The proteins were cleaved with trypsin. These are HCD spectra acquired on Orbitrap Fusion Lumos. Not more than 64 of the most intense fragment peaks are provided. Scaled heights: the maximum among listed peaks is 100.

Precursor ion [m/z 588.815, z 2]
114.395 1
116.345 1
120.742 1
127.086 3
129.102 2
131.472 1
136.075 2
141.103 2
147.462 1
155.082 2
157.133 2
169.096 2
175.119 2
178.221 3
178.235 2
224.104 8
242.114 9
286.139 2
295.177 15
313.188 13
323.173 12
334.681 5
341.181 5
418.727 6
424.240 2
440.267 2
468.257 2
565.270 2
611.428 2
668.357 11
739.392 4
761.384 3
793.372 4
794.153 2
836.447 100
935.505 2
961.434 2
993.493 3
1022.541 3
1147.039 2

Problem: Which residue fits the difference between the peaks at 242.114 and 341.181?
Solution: The step is 99.067; valine (V) has residue mass 99.068 and matches it.

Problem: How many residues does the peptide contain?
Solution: The peptide is 12 residues long.

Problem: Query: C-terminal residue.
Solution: Arginine, R.

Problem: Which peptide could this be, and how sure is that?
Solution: {"GPSVPAPMPAPR": "99%"}

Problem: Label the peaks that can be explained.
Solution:
m/z 127.086: a2
m/z 141.103: internal PA-CO
m/z 155.082: b2
m/z 169.096: internal PA
m/z 175.119: y1
m/z 224.104: b3-H2O
m/z 242.114: b3
m/z 313.188: a4
m/z 323.173: b4-H2O
m/z 334.681: y6++
m/z 341.181: b4
m/z 418.727: y8++
m/z 440.267: y4
m/z 468.257: y9++
m/z 668.357: y6
m/z 739.392: y7
m/z 836.447: y8
m/z 935.505: y9
m/z 1022.541: y10

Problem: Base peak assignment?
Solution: The peak at m/z 836.447 is assigned to y8, which represents the last 8 residues (PAPMPAPR), charge 1+.

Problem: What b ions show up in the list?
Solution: b2, b3 and b4.

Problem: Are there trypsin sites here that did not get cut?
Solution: There are none.